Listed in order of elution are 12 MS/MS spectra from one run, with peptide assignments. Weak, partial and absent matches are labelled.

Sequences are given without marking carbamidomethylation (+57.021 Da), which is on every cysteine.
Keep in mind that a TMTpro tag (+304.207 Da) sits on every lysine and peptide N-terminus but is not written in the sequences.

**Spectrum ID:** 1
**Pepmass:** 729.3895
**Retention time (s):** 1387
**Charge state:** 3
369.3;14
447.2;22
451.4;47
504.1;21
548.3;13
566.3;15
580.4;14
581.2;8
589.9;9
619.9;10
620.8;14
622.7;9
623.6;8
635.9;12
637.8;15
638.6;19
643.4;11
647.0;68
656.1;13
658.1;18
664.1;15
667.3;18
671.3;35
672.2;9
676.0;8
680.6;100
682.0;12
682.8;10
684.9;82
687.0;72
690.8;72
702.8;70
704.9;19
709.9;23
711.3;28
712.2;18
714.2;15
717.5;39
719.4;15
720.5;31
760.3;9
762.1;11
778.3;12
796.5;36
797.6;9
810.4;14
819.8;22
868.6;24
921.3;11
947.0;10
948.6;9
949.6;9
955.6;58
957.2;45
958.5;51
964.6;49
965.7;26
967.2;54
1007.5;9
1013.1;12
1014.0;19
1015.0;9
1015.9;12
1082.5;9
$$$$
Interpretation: KSS(ph)LGNDETDK 80% or KS(ph)SLGNDETDK 15%
The peaks do not settle the modification site.
Organism: Mus musculus
Neutral mass: 2185.147 Da
Identified fragments (first sequence): 451.4 = y1, 566.3 = y2, 667.3 = y3, 1082.5 = y7, 682.0 = y9²⁺, 369.3 = b1²⁺, 638.6 = b6²⁺, 760.3 = b8²⁺, 868.6 = b10²⁺, 548.3 = y2-H2O, 647.0 = b7-H3PO4²⁺, 762.1 = b9-H3PO4²⁺, 796.5 = y4 or a2

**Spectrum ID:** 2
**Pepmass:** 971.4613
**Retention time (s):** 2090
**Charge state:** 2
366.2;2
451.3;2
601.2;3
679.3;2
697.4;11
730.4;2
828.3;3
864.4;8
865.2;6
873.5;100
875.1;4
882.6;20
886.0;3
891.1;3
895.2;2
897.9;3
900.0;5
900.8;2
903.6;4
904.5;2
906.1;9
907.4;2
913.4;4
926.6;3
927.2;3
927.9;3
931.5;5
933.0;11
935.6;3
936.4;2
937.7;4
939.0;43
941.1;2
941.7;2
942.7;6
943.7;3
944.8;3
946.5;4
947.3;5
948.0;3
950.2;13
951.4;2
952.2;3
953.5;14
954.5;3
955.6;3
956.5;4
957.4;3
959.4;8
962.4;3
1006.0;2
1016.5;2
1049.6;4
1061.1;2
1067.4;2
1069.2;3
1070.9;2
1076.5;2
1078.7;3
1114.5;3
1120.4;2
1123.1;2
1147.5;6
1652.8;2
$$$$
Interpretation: QS(ph)VELHS(ph)PQSLPR 85%
Modifications: phosphorylation on S2 and phosphorylation on S7
Chemical formula: C71[13C]7H131N21[15N]2O30P2
Bond coverage: 3 of 12
Organism: Mus musculus
Neutral mass: 1940.908 Da
Identified fragments: 697.4 = y6, 864.4 = y7, 1114.5 = y9, 828.3 = b4, 1078.7 = b6, 679.3 = y6-H2O, 903.6 = y8-H3PO4, 1016.5 = y9-H3PO4, 601.2 = b3-H3PO4, 730.4 = b4-H3PO4, 1147.5 = b7-H3PO4, 1652.8 = b11-H2O, 913.4 = a5, 904.5 = y8-H3PO4 13C

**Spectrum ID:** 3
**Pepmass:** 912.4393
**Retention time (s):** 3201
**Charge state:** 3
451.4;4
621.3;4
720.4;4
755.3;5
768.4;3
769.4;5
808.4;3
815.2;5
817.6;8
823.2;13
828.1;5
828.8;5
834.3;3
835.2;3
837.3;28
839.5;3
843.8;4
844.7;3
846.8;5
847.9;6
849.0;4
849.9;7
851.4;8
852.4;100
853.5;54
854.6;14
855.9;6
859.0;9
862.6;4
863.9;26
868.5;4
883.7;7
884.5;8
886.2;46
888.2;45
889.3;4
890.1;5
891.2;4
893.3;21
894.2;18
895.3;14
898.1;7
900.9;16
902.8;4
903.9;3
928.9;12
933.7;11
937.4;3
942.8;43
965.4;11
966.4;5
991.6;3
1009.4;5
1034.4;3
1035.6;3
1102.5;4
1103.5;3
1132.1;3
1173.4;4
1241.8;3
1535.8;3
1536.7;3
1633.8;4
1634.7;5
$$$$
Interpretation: SCS(ph)VTDTVAEQAHLPPPSTPTR 50% or S(ph)CSVTDTVAEQAHLPPPSTPTR 25% or SCSVTDT(ph)VAEQAHLPPPSTPTR 10% or SCSVT(ph)DTVAEQAHLPPPSTPTR 5%
The peaks do not settle the modification site.
Organism: Mus musculus
Neutral mass: 2734.296 Da
Identified fragments (first sequence): 755.3 = y7, 852.4 = y8, 965.4 = y9, 1102.5 = y10, 851.4 = y16²⁺, 1034.4 = b6, 1633.8 = b12, 817.6 = b12²⁺, 886.2 = b13²⁺, 942.8 = b14²⁺, 621.3 = b3-H3PO4, 720.4 = b4-H3PO4, 1535.8 = b12-H3PO4, 768.4 = b12-H3PO4²⁺, 808.4 = b12-H2O²⁺, 837.3 = b13-H3PO4²⁺, 893.3 = b14-H3PO4²⁺, 853.5 = y8 13C, 966.4 = y9 13C

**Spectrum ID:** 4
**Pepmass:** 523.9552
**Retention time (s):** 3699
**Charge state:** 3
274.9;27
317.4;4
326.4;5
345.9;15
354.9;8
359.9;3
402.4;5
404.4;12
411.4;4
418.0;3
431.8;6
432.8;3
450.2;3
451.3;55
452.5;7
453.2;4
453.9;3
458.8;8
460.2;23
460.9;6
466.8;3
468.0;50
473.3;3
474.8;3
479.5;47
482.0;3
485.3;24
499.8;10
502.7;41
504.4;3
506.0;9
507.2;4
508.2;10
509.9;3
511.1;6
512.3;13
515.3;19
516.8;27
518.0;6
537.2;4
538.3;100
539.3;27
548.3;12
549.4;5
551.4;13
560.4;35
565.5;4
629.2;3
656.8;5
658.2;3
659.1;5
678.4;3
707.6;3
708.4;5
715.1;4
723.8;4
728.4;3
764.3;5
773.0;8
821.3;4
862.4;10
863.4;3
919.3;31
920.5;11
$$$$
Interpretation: VS(ph)SGFGLSK 55% or VSS(ph)GFGLSK 45%
The peaks do not settle the modification site.
Organism: Mus musculus
Neutral mass: 1568.844 Da
Identified fragments (first sequence): 451.3 = y1, 538.3 = y2, 708.4 = y4, 354.9 = y4²⁺, 404.4 = b1, 862.4 = b5, 919.3 = b6, 460.2 = b6²⁺, 516.8 = b7²⁺, 345.9 = y4-H2O²⁺, 473.3 = b2-H3PO4, 468.0 = b7-H3PO4²⁺, 551.4 = b8-H2O²⁺, 508.2 = b7-H2O²⁺ or b7-NH3²⁺, 560.4 = b8²⁺ or b3-H3PO4, 452.5 = y1 13C, 539.3 = y2 13C, 863.4 = b5 13C, 920.5 = b6 13C

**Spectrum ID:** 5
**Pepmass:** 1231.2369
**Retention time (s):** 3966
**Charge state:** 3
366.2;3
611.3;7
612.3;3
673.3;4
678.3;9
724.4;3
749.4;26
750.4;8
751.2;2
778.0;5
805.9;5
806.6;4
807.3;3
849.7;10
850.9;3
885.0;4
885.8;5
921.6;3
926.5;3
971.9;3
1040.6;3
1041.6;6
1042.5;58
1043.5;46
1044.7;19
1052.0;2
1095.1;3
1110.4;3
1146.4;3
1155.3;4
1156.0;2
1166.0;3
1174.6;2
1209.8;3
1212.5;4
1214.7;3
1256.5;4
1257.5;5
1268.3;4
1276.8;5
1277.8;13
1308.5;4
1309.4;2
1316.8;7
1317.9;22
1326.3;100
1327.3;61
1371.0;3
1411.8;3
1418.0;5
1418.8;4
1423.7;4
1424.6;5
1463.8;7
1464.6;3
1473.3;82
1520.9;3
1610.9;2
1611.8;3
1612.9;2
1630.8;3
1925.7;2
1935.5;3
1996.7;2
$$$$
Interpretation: EEDAPPVPSPTS(ph)CTAASGPSLTDNSDICK 40% or EEDAPPVPS(ph)PTSCTAASGPSLTDNSDICK 35% or EEDAPPVPSPTSCT(ph)AASGPSLTDNSDICK 10% or EEDAPPVPSPT(ph)SCTAASGPSLTDNSDICK 5%
The peaks do not settle the modification site.
Organism: Mus musculus
Neutral mass: 3690.689 Da
Identified fragments (first sequence): 611.3 = y2, 724.4 = y3, 926.5 = y5, 1040.6 = y6, 1256.5 = y8, 1610.9 = y12, 805.9 = y12²⁺, 849.7 = y13²⁺, 885.0 = y14²⁺, 678.3 = b3, 749.4 = b4, 1042.5 = b7, 1424.6 = b11, 1041.6 = b17²⁺, 1277.8 = b23-H3PO4²⁺, 1317.9 = b23-H2O²⁺, 612.3 = y2 13C, 750.4 = b4 13C, 1043.5 = b7 13C

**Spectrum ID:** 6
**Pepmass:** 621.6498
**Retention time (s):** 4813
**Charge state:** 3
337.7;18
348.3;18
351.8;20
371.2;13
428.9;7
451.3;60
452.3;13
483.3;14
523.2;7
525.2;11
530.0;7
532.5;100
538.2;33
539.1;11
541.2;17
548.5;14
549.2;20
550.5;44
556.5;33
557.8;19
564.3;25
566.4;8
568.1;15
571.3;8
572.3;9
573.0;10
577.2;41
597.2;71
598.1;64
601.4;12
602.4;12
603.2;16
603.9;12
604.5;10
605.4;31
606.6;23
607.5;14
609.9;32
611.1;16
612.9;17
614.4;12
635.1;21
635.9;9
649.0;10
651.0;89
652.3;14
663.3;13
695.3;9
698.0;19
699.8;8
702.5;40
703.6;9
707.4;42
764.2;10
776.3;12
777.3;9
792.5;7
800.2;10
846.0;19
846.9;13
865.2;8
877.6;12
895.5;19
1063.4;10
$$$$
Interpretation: S(ph)QSLPTTLLS(ph)PVR 40% or SQS(ph)LPTTLLS(ph)PVR 30% or SQSLPT(ph)TLLS(ph)PVR 20% or SQSLPTT(ph)LLS(ph)PVR 10%
The peaks do not settle the modification site.
Organism: Mus musculus
Neutral mass: 1861.928 Da
Identified fragments (first sequence): 371.2 = y3, 538.2 = y4, 764.2 = y6, 1063.4 = y9, 532.5 = y9²⁺, 800.2 = b4, 550.5 = b7²⁺, 663.3 = b9²⁺, 523.2 = y9-H2O²⁺, 702.5 = b4-H3PO4, 557.8 = b8-H3PO4²⁺, 614.4 = b9-H3PO4²⁺, 698.0 = b10-H3PO4²⁺, 572.3 = a2, 539.1 = y4 13C, 703.6 = b4-H3PO4 13C

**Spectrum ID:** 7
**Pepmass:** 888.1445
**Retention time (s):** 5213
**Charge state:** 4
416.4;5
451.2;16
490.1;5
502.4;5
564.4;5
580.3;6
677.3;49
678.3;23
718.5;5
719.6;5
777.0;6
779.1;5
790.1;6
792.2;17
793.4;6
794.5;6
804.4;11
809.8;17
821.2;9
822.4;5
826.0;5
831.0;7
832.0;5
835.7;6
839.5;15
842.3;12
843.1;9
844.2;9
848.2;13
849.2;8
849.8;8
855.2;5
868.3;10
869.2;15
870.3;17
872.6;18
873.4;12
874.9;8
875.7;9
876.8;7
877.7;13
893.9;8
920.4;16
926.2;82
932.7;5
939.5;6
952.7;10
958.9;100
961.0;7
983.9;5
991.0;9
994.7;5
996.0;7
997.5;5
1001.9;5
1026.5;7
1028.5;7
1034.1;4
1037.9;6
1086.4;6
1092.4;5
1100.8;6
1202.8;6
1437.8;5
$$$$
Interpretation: ADVQLFMADDAYS(ph)HHS(ph)GVDYADPEK 55% or ADVQLFMADDAYS(ph)HHSGVDY(ph)ADPEK 15% or ADVQLFMADDAY(ph)SHHS(ph)GVDYADPEK 10% or ADVQLFMADDAY(ph)S(ph)HHSGVDYADPEK 10%
The peaks do not settle the modification site.
Neutral mass: 3548.549 Da
Identified fragments (first sequence): 451.2 = y1, 580.3 = y2, 677.3 = y3, 792.2 = y4, 1026.5 = y6, 870.3 = y12²⁺, 718.5 = b4, 842.3 = b19³⁺, 920.4 = b21³⁺, 991.0 = b23³⁺, 821.2 = y12-H3PO4²⁺, 926.2 = b14-H3PO4²⁺, 994.7 = b15-H3PO4²⁺, 678.3 = y3 13C, 793.4 = y4 13C

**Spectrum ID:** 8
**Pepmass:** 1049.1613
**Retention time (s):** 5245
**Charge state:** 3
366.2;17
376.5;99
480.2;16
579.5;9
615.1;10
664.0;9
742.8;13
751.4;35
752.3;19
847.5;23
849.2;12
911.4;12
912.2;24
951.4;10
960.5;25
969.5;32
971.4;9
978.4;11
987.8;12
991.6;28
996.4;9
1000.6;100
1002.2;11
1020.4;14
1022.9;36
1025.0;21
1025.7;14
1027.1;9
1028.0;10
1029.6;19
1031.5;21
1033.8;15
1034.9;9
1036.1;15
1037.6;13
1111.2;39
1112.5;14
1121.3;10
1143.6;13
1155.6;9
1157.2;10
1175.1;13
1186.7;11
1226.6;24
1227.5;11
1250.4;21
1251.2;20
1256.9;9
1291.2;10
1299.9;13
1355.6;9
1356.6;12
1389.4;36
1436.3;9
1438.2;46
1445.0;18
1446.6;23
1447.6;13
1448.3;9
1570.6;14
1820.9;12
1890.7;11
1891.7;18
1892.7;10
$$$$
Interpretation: EDVSNFDDEFTSEAPILT(ph)PPREPR 95%
Modifications: phosphorylation on T18
Chemical formula: C128[13C]7H207N32[15N]2O50P
Bond coverage: 7 of 23
Organism: Mus musculus
Neutral mass: 3144.462 Da
Identified fragments: 751.4 = y6, 376.5 = y6²⁺, 664.0 = y11²⁺, 960.5 = y16²⁺, 1356.6 = y23²⁺, 996.4 = b6, 1226.6 = b8, 1355.6 = b9, 1890.7 = b14, 615.1 = y11-H3PO4²⁺, 911.4 = y16-H3PO4²⁺, 1157.2 = y20-H3PO4²⁺, 752.3 = y6 13C, 1227.5 = b8 13C

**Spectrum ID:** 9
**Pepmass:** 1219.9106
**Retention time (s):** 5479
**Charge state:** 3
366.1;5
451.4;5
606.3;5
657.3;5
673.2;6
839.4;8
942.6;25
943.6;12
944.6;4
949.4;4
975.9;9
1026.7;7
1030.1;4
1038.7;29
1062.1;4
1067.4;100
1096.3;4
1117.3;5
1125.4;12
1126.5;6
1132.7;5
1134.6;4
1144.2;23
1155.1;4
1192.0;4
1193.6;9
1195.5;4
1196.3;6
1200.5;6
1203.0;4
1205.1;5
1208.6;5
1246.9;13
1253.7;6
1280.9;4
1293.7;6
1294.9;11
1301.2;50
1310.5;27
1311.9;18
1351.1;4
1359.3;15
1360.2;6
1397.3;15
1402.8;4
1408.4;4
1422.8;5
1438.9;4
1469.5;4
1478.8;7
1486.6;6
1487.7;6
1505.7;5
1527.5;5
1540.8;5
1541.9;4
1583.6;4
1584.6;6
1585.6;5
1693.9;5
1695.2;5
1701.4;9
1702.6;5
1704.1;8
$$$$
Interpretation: WDS(ph)YENMSADGEVLHTQGPVDGSLYAK 35% or WDSYENMS(ph)ADGEVLHTQGPVDGSLYAK 30% or WDSY(ph)ENMSADGEVLHTQGPVDGSLYAK 25%
The peaks do not settle the modification site.
Organism: Mus musculus
Neutral mass: 3656.710 Da
Identified fragments (first sequence): 451.4 = y1, 942.6 = y6, 1253.7 = y9, 606.3 = b2, 1310.5 = b7, 1397.3 = b8, 1583.6 = b10, 1301.2 = b20²⁺, 1293.7 = y10-NH3, 1125.4 = b17-H3PO4²⁺, 943.6 = y6 13C

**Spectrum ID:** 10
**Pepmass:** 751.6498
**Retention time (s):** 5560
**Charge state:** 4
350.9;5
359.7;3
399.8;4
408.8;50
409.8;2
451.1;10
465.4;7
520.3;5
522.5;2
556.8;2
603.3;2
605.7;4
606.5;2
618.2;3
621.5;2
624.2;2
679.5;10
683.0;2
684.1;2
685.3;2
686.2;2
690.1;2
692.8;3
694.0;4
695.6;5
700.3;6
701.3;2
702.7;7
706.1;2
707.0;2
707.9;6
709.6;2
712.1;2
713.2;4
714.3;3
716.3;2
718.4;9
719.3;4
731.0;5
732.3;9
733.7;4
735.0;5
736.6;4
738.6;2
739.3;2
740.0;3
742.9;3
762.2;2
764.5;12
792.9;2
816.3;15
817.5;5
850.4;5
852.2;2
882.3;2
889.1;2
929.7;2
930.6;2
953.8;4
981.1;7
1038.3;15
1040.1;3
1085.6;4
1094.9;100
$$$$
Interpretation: KYPNVFGIGDCTNLPTS(ph)K 90% or KYPNVFGIGDCTNLPT(ph)SK 5%
The peaks do not settle the modification site.
Modifications: phosphorylation on S17
Chemical formula: C113[13C]21H215N26[15N]6O40PS
Bond coverage: 6 of 17
Organism: Mus musculus
Neutral mass: 3002.570 Da
Identified fragments (first sequence): 618.2 = y2, 816.3 = y4, 408.8 = y4²⁺, 679.5 = b6²⁺, 764.5 = b8²⁺, 981.1 = b12²⁺, 1038.3 = b13²⁺, 1094.9 = b14²⁺, 520.3 = y2-H3PO4, 621.5 = y3-H3PO4, 718.4 = y4-H3PO4, 359.7 = y4-H3PO4²⁺, 451.1 = y1 or b2²⁺, 817.5 = y4 13C

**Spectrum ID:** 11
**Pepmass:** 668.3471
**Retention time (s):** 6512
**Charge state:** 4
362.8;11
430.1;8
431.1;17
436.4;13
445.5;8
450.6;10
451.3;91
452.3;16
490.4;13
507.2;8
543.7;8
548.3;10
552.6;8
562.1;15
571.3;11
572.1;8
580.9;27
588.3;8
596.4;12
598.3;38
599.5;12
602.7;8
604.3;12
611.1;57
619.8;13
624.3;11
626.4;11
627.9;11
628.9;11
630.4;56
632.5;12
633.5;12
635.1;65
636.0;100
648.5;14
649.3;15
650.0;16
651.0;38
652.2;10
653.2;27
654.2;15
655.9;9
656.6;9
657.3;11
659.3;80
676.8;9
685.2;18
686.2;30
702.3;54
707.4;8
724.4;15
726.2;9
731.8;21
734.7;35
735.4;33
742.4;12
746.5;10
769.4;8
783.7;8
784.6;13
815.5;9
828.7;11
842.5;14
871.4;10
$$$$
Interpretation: LGGDVS(ph)PTQIDVSQFGSFK 95%
Modifications: phosphorylation on S6
Chemical formula: C104[13C]14H187N24[15N]4O39P
Bond coverage: 6 of 18
Organism: Mus musculus
Neutral mass: 2669.359 Da
Identified fragments: 451.3 = y1, 598.3 = y2, 742.4 = y4, 552.6 = y7²⁺, 746.5 = b5, 676.8 = b10²⁺, 707.4 = y10-H2O²⁺, 507.2 = b8-H3PO4²⁺, 571.3 = b9-H3PO4²⁺, 627.9 = b10-H3PO4²⁺, 842.5 = b14-H3PO4²⁺, 685.2 = y3 or b11-H3PO4²⁺, 452.3 = y1 13C, 599.5 = y2 13C

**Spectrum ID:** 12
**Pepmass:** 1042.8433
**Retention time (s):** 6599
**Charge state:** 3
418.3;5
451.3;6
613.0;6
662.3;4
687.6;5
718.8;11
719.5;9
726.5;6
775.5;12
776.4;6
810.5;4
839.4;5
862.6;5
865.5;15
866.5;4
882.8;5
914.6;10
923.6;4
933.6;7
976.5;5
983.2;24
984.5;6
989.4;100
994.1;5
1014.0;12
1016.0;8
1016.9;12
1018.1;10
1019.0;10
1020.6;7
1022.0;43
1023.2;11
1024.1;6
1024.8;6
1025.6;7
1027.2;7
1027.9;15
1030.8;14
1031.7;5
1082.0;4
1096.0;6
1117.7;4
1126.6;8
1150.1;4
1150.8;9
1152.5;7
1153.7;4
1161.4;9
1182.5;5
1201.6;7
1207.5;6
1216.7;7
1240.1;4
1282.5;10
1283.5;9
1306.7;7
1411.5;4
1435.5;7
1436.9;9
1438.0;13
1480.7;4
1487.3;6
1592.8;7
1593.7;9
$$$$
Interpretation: LWEEAAYDQS(ph)LPDFTHIQM(ox)K 90% or LWEEAAY(ph)DQSLPDFTHIQM(ox)K 10%
The peaks do not settle the modification site.
Modifications: phosphorylation on S10 and oxidation on M19
Chemical formula: C126[13C]14H211N28[15N]4O44PS
Bond coverage: 11 of 19
Organism: Mus musculus
Neutral mass: 3125.508 Da
Identified fragments (first sequence): 451.3 = y1, 726.5 = y3, 839.4 = y4, 613.0 = y7²⁺, 1436.9 = y9, 718.8 = y9²⁺, 775.5 = y10²⁺, 418.3 = b1, 862.6 = b4, 933.6 = b5, 1282.5 = b8, 1025.6 = b14²⁺, 1592.8 = b11-H3PO4, 1027.2 = b15-H3PO4²⁺, 1016.9 = b14-H2O²⁺ or b14-NH3²⁺, 1283.5 = b8 13C, 1593.7 = b11-H3PO4 13C

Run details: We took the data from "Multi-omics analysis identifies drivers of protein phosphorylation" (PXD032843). Source species: Mus musculus. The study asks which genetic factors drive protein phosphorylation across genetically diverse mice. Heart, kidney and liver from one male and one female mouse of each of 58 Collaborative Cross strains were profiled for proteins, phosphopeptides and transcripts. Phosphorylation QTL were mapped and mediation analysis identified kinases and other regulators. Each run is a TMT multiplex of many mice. The sample: strain: Collaborative Cross strains (mixed in multiplex); material: kidney; treatment: fasted 6 hours; extract: Fe-NTA phosphopeptide enrichment; multiplexed samples: male and female mice of 58 Collaborative Cross strains plus pooled reference. Peptides were produced with trypsin as the protease. Fragmented using CID. Low-resolution MS/MS; allow 0.5 m/z on fragment masses.